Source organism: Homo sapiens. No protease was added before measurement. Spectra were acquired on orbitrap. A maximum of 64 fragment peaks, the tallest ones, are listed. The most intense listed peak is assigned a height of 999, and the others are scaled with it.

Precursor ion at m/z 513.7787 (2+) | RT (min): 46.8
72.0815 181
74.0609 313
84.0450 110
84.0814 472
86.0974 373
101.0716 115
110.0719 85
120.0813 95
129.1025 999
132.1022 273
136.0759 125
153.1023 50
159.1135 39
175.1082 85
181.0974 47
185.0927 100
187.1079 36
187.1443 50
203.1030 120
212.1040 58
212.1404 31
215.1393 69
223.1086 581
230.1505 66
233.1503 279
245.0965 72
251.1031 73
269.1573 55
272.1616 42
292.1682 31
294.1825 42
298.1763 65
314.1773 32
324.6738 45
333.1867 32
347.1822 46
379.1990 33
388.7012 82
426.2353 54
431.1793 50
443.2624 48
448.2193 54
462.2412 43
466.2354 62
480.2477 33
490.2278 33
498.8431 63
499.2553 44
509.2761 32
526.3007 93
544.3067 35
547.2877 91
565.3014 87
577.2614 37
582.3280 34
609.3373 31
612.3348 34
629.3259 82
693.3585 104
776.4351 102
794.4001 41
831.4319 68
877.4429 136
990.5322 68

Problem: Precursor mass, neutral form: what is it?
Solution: Take the m/z, subtract 1.00728, multiply what remains by 2, and you get 1025.543 Da.

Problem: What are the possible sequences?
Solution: SYKSVQTTL - very high

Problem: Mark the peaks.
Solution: 72.0815 is immonium V, 74.0609 is immonium T, 84.0450 is immonium Q-NH3, 84.0814 is immonium K-NH3, 86.0974 is immonium L/I, 101.0716 is immonium Q, 132.1022 is y1, 136.0759 is immonium Y, 215.1393 is y2-H2O, 223.1086 is a2, 233.1503 is y2, 251.1031 is b2, 347.1822 is b6²⁺, 379.1990 is b3, 388.7012 is b7-H2O²⁺, 443.2624 is int(KSVQ), 448.2193 is b4-H2O, 466.2354 is b4, 547.2877 is b5-H2O, 565.3014 is b5, 693.3585 is b6, 794.4001 is b7, 877.4429 is b8-H2O

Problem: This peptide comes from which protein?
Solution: Erlin-2 (ERLIN2, O94905), residues 58 to 66.

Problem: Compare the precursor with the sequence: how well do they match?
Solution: The calculated m/z comes out at 513.7769, for an error of +3.4 ppm.